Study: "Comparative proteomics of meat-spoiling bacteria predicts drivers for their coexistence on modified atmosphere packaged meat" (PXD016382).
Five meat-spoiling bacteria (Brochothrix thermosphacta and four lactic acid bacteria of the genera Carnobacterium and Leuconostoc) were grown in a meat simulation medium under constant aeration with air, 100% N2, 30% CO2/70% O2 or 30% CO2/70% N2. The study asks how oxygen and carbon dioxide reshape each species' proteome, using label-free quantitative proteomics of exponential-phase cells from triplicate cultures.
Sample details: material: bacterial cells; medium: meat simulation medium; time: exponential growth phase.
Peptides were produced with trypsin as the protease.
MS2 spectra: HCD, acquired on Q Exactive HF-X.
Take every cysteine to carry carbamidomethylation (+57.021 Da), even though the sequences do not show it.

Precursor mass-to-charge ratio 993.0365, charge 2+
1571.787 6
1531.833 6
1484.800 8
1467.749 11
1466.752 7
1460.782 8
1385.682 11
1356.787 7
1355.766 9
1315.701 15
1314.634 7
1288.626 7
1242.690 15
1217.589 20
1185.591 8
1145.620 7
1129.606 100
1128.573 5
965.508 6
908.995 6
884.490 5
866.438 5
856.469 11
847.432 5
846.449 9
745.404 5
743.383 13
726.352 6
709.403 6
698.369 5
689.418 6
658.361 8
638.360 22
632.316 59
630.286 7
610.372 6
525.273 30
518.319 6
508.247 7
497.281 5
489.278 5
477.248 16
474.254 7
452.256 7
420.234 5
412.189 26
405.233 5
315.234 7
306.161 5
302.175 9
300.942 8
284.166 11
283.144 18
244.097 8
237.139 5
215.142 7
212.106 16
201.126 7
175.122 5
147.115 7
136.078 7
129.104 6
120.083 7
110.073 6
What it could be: {"AFPNAELIPSVTIPDCIK": "confident, 99%"}
Mods: only the fixed ones
Formula: C90H145N21O27S
Explained intensity: 51%
Organism: Carnobacterium maltaromaticum
Order not shown by the fragments: A1-E6, P9-V11, P14-D15, C16-I17
Peak assignments: 147.115 (y1 +K); 420.234 (y3 +CI); 632.316 (y5 +PD); 745.404 (y6 +I); 846.449 (y7 +T); 1129.606 (y10 +PSV); 1242.690 (y11 +I); 1355.766 (y12 +L); 743.383 (b7); 856.469 (b8 +I); 129.104 (y1-18); 726.352 (b7-17); 283.144 (int PNA); 284.166 (int PSV); 412.189 (int PNAE); 525.273 (int PNAEL); 638.360 (int PNAELI); 120.083 (immonium F)
Likely co-fragmented peptide: SLTISVAEGYVDYVNDIK (2+, m/z 993.52): 201.126 (b2); 302.175 (b3); 866.438 (y7); 965.508 (y8); 1128.573 (y9); 1185.591 (y10); 1314.634 (y11); 1385.682 (y12); 1571.787 (y14)